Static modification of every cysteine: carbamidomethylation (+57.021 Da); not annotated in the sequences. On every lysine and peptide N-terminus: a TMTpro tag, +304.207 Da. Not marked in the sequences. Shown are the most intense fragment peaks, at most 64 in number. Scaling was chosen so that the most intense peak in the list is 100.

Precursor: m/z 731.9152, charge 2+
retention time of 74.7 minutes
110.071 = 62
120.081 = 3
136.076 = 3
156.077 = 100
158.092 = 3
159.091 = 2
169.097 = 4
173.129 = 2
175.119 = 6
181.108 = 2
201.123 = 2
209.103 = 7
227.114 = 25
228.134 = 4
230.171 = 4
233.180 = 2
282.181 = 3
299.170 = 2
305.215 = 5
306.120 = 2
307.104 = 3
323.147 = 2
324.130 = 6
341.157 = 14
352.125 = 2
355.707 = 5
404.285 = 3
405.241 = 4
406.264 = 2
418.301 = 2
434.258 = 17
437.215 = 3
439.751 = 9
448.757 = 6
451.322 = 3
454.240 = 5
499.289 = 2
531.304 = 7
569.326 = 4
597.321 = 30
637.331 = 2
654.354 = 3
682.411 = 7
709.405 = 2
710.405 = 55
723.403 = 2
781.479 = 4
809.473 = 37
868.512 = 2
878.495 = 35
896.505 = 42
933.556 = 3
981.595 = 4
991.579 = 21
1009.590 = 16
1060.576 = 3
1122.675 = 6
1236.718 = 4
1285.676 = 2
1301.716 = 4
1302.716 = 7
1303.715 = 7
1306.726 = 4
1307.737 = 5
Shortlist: {"EYLVSLINAH": 0.99}
Backbone bonds with an ion: 9 of 9
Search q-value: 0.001
Termini: one end was not made by the enzyme
Marked peaks:
110.071 imm. H
136.076 imm. Y
156.077 y1
173.129 int(SL-CO)
201.123 int(SL)
209.103 y2-H2O
227.114 y2
228.134 int(IN)
299.170 int(INA)
305.215 intact tag
323.147 y3-H2O
324.130 y3-NH3
341.157 y3
406.264 a1
434.258 b1
437.215 y4-NH3
454.240 y4
569.326 a2
597.321 b2
637.331 y6-NH3
654.354 y6
682.411 a3
710.405 b3
723.403 prec-NH3++
781.479 a4
809.473 b4
868.512 a5
878.495 b5-H2O
896.505 b5
981.595 a6
991.579 b6-H2O
1009.590 b6
1122.675 b7
1236.718 b8

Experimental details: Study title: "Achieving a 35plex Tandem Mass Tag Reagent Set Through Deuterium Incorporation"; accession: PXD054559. The origin of the sample is Homo sapiens. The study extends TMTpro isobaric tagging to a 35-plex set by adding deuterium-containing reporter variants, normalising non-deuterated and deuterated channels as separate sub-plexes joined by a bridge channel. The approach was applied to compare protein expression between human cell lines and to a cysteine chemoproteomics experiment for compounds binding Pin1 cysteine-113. Conditions of this sample: material: cells. Protein cleavage by trypsin. Fragmented by HCD.